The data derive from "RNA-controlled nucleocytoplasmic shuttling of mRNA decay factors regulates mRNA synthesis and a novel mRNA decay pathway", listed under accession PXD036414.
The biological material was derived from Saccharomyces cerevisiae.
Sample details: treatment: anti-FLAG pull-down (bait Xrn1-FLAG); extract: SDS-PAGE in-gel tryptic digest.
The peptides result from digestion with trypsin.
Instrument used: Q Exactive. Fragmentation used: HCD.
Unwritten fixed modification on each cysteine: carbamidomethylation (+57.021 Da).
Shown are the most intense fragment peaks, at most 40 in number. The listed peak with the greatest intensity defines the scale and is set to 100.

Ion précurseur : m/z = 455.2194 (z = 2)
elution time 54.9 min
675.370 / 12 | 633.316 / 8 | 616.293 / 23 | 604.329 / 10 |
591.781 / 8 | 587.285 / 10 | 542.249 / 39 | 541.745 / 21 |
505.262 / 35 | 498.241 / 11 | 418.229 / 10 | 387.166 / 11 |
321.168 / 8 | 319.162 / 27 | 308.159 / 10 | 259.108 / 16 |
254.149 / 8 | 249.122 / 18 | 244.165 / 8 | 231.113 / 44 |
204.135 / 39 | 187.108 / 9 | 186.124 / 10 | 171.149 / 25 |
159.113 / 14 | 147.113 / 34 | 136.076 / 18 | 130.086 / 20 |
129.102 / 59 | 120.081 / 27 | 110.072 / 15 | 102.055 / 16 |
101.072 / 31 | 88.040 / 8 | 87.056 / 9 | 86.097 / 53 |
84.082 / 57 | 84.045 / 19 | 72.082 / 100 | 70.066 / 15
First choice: EFQSVDGK
Match probability: 99%
Calculated mass: 908.4240 Da; Mass error: +0.3 ppm; Matched intensity: 64%; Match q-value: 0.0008; From protein: DNA-directed RNA polymerase III subunit RPC4 (RPC53, P25441); Observed mass: 908.424 Da; Order taken from the database: E1-F2
Fragment matches: 147.113 (y1), 204.135 (y2), 319.162 (y3), 418.229 (y4), 505.262 (y5), 633.316 (y6), 129.102 (y1-H2O), 130.086 (y1-NH3), 186.124 (y2-H2O), 187.108 (y2-NH3), 616.293 (y6-NH3), 308.159 (y6-H2O 2+), 259.108 (b2-H2O), 387.166 (b3-H2O), 102.055 (a1), 249.122 (a2), 72.082 (imm(V)), 84.045 (imm(E-H2O)), 84.082 (imm(K-NH3)), 88.040 (imm(D)), 101.072 (imm(Q)), 120.081 (imm(F))